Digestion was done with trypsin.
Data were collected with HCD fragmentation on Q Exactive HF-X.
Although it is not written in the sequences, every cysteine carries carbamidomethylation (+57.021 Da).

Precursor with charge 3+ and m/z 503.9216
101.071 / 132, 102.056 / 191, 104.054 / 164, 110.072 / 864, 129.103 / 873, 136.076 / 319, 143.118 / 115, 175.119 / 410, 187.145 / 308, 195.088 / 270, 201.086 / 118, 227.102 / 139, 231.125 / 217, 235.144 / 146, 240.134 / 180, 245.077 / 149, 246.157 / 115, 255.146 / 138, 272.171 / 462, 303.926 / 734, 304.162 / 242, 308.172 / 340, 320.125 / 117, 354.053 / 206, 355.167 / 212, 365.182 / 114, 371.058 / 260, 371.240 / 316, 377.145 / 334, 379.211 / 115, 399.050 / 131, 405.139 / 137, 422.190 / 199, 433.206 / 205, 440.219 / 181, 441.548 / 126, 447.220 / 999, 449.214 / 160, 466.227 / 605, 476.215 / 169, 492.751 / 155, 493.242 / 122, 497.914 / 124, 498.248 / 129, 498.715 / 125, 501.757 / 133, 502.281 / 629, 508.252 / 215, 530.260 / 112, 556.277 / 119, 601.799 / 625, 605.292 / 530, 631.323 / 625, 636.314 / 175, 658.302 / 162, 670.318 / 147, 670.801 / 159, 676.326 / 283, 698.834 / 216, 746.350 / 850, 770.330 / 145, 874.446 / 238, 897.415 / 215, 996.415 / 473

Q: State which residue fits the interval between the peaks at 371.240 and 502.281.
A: The difference is 131.041, which corresponds to methionine (M), residue mass 131.040.

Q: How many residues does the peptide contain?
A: Peptide length = 13 residues.

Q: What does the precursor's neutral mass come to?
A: 1508.743 Da, found by subtracting 1.00728 from the m/z and multiplying the difference by 3.

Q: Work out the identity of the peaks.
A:
447.22,y11^3
110.07,H immonium
746.35,y6
502.28,y4
601.80,y10^2
631.32,y5
466.23,y12^3
272.17,y2
175.12,y1
308.17,b3
371.24,y3
195.09,internal GH
874.45,y7
698.83,y12^2
508.25,b5
102.06,E immonium
440.22,b8^2
636.31,b6
104.05,M immonium
492.75,y8-18^2
245.08,internal DE
255.15,y2-17
501.76,y8^2
101.07,Q immonium
498.25,parent-17^3
497.91,parent-18^3
493.24,y8-17^2
201.09,internal AE
143.12,a2
379.21,b4

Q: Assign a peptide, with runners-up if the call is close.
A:
1. LGHAEQKDEMVPR (confidence 99%)